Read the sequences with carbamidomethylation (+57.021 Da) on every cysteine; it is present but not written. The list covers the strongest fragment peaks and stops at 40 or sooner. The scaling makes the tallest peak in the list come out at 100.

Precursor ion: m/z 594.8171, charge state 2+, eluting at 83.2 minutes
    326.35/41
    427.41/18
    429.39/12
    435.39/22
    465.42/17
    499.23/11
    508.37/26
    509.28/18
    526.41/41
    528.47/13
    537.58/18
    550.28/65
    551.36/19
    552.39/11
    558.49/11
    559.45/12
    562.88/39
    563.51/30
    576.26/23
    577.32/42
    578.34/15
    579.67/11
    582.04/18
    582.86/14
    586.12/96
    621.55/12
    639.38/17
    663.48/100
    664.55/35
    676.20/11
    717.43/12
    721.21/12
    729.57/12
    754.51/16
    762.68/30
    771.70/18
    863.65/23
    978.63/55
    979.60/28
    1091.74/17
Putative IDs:
  PLDTVLDM[Oxidation]LR (high, 99%)
Mods: oxidation on M8; Calculated mass: 1187.6220 Da; Explained intensity: 65%; Backbone bonds with an ion: 7 of 9; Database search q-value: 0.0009; Organism: Mus musculus; Precursor neutral mass: 1187.620 Da
Peak annotations:
y3 +M[Oxidation]LR: 435.39
y4 +D: 550.28
y5 +L: 663.48
y6 +V: 762.68
y7 +T: 863.65
y8 +D: 978.63
y9 +L: 1091.74
b3 +PLD: 326.35
b4 +T: 427.41
b5 +V: 526.41
b6 +L: 639.38
b7 +D: 754.51
y9-H2O^2: 537.58
b5-H2O: 508.37
b6-H2O: 621.55
parent-H2O^2: 586.12
y4 M+1: 551.36
y5 M+1: 664.55
y8 M+1: 979.60

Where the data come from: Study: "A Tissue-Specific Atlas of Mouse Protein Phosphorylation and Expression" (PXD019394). The origin of the sample is Mus musculus. Experimental condition: run type: fraction series; material: brain; extract: whole proteome, in-gel tryptic digest; fraction: 11. Proteolysis was carried out with trypsin. Peptides were fragmented with CID and the spectra were recorded on LTQ Orbitrap. Fragment tolerance: 0.5 m/z.